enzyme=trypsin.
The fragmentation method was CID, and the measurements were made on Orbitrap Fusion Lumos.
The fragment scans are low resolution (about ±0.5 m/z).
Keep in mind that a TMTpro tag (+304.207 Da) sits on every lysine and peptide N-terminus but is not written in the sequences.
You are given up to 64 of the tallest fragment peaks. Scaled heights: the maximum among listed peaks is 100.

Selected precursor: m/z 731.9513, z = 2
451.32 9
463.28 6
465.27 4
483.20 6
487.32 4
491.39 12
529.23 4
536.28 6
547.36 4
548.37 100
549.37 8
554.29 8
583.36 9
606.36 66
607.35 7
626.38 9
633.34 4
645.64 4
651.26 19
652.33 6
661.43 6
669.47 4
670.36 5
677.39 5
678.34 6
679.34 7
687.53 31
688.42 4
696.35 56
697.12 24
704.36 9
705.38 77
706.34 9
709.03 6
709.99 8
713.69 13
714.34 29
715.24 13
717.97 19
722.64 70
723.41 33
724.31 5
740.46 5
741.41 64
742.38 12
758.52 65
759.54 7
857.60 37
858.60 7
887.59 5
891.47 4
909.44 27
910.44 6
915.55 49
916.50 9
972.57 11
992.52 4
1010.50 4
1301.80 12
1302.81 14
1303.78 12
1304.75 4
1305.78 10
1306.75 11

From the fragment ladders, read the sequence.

Precursor m/z 731.9513, charge 2+, neutral mass 1461.888 Da.

y ions in order from the C-terminus, measured from water plus a proton (19.018):
y1 451.32: +432.30 = K(+304.21)
y2 548.37: +97.05 = P
y3 661.43: +113.06 = L/I
y4 758.52: +97.09 = P
y5 857.60: +99.08 = V
y6 972.57: +114.97 = D
Difference between MH+ and the last y ion: 490.33 = W with the terminal +304.21

From the N-terminus, the b series, with one proton (1.007) as its origin:
b1 491.39: +490.38 = W with the terminal +304.21
b2 606.36: +114.97 = D
b3 705.38: +99.02 = V
b5 915.55: +210.17 = a gap consistent with L/I + P
Taking water and the last b ion from MH+ leaves 529.33 = a gap consistent with K(+304.21) + P

The match is the peptide WDVPIPK. Its calculated mass is 1461.884 Da. The mass differences alone cannot distinguish L from I.

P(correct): 99%
Peaks accounted for: y2 at 548.37 | b3 at 705.38 | prec-H2O++ at 722.64 | b2 at 606.36 | y4 at 758.52 | b5 at 915.55 | y5 at 857.60 | b1 at 491.39 | y6 at 972.57 | b5 isotope at 916.50 | b3 isotope at 706.34 | y1 at 451.32 | y2 isotope at 549.37 | y5 isotope at 858.60 | y4 isotope at 759.54 | b2 isotope at 607.35 | y3 at 661.43 | a1 at 463.28 | a3 at 677.39 | a5 at 887.59